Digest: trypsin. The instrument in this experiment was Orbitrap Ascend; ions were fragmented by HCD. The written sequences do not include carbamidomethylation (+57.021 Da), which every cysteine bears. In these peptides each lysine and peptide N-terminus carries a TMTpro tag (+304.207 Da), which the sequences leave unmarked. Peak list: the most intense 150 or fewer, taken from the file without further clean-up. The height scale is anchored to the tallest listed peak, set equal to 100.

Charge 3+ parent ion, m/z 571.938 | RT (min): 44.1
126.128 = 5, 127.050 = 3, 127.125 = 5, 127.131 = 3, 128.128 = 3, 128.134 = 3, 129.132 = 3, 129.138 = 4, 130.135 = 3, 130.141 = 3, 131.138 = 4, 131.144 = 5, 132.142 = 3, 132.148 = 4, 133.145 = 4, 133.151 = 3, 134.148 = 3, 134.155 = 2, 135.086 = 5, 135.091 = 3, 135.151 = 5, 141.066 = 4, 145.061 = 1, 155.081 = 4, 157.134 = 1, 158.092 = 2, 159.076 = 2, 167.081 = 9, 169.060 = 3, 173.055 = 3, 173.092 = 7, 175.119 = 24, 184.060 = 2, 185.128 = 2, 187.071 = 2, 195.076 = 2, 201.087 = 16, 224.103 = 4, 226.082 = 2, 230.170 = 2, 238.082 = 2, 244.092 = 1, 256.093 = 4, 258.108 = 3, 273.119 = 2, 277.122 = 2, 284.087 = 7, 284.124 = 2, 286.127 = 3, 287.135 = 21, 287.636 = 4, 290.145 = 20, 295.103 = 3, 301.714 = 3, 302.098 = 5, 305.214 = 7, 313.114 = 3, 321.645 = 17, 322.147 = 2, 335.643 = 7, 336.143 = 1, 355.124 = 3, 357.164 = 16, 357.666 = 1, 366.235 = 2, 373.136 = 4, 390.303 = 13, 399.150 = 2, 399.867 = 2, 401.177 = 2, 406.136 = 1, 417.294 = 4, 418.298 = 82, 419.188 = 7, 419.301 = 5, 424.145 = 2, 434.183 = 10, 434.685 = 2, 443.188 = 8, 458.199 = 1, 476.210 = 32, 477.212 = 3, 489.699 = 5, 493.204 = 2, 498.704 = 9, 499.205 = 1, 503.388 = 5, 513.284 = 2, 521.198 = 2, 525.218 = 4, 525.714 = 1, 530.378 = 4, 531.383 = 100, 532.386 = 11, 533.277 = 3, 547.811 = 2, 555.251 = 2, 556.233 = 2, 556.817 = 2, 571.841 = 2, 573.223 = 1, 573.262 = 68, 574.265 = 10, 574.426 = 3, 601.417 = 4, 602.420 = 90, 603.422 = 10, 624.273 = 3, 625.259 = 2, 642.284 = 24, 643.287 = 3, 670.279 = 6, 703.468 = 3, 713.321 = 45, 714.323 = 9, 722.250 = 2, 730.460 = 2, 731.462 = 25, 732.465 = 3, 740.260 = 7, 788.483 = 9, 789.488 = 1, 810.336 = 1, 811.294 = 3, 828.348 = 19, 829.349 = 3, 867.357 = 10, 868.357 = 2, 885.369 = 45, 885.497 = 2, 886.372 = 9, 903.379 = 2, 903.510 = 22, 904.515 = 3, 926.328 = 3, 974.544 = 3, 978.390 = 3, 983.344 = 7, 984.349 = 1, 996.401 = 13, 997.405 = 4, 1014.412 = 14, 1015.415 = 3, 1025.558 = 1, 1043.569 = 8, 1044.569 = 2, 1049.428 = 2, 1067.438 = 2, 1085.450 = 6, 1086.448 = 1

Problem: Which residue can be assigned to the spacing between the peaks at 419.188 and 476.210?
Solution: Difference 57.022, in line with glycine (G) (residue mass 57.021).

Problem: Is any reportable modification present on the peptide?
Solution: Yes: phosphorylation on S8.

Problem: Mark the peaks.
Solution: 126.128 = tag reporter; 127.125 = tag reporter; 127.131 = tag reporter; 128.128 = tag reporter; 128.134 = tag reporter; 129.132 = tag reporter; 129.138 = tag reporter; 130.135 = tag reporter; 130.141 = tag reporter; 131.138 = tag reporter; 131.144 = tag reporter; 132.142 = tag reporter; 132.148 = tag reporter; 133.145 = tag reporter; 133.151 = tag reporter; 134.148 = tag reporter; 134.155 = tag reporter; 135.151 = tag reporter; 145.061 = internal GD-CO; 155.081 = internal PG; 157.134 = internal IA-CO; 158.092 = y1-NH3; 159.076 = internal EG-CO; 169.060 = internal EG-H2O; 173.055 = internal GD; 173.092 = internal AE-CO; 175.119 = y1; 185.128 = internal IA; 187.071 = internal EG; 201.087 = internal AE; 244.092 = internal GDA; 258.108 = internal AEG; 273.119 = y2-NH3; 284.087 = internal EGD-H2O; 284.124 = internal PGE; 287.135 = y5++; 287.636 = y5++ isotope; 290.145 = y2; 302.098 = internal EGD; 305.214 = intact tag; 321.645 = y6-H3PO4++; 322.147 = y6-H3PO4++ isotope; 357.164 = y7-H3PO4++; 357.666 = y7-H3PO4++ isotope; 373.136 = internal AEGD; 390.303 = a1; 399.150 = internal PGED; 401.177 = y3-H2O; 418.298 = b1; 419.188 = y3; 419.301 = b1 isotope; 443.188 = y9-H3PO4++; 458.199 = y4-H2O; 476.210 = y4; 477.212 = y4 isotope; 503.388 = a2; 531.383 = b2; 532.386 = b2 isotope; 555.251 = y5-H2O; 556.233 = y5-NH3; 574.426 = a3; 602.420 = b3; 603.422 = b3 isotope; 642.284 = y6-H3PO4; 643.287 = y6-H3PO4 isotope; 703.468 = a4; 713.321 = y7-H3PO4; 714.323 = y7-H3PO4 isotope; 722.250 = y6-H2O; 731.462 = b4; 732.465 = b4 isotope; 740.260 = y6; 788.483 = b5; 789.488 = b5 isotope; 811.294 = y7; 828.348 = y8-H3PO4; 829.349 = y8-H3PO4 isotope; 885.369 = y9-H3PO4; 885.497 = b6-H2O; 886.372 = y9-H3PO4 isotope; 903.510 = b6; 904.515 = b6 isotope; 926.328 = y8; 974.544 = b7; 983.344 = y9; 984.349 = y9 isotope; 1014.412 = y10-H3PO4; 1015.415 = y10-H3PO4 isotope; 1043.569 = b8-H3PO4; 1044.569 = b8-H3PO4 isotope; 1085.450 = y11-H3PO4; 1086.448 = y11-H3PO4 isotope

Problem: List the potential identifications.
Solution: {"LIAEGDAS[+79.9663]PGEDR": "very strong"}